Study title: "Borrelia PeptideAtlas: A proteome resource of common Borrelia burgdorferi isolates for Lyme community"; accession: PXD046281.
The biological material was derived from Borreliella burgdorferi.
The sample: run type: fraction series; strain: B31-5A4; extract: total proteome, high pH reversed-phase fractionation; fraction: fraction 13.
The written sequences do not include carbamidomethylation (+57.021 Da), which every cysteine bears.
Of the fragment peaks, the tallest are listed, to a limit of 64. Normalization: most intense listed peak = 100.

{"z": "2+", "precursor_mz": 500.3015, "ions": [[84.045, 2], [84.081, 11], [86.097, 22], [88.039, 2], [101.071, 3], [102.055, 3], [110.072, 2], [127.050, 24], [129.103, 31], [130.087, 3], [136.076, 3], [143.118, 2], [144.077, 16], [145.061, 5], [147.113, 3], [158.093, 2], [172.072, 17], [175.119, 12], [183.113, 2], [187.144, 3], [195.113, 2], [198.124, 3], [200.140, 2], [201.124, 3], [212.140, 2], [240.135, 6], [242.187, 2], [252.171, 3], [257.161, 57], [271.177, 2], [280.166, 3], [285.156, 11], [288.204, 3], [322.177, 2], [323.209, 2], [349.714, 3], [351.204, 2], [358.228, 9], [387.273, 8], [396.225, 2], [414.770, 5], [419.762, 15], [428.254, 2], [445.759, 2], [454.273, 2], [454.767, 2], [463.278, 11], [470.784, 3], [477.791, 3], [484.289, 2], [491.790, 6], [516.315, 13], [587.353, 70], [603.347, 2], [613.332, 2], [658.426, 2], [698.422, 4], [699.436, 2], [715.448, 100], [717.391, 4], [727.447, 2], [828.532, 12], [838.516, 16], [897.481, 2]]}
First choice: (+42.01)-EIKLN(+0.98)IAR
Reliability: 85%
Other possibilities: n/a
PTMs: acetylation on the N-terminus and deamidation on N5 | Chemical formula: C44H78N12O14 | Calculated mass: 998.5760 Da | Cleavages seen: 4 of 7
Labelled peaks:
| m/z | ion |
|---|---|
| 84.045 | imm. E-H2O |
| 84.081 | imm. K-NH3 |
| 86.097 | imm. L/I |
| 102.055 | imm. E |
| 158.093 | y(1)-NH3 |
| 175.119 | y(1) |
| 242.187 | internal-IK |
| 349.714 | y(6)-NH3^2 |
| 358.228 | y(6)^2 |
| 414.770 | y(7)^2 |
| 587.353 | y(5) |
| 698.422 | y(6)-NH3 |
| 699.436 | y(6)-NH3+i |
| 715.448 | y(6) |
| 828.532 | y(7) |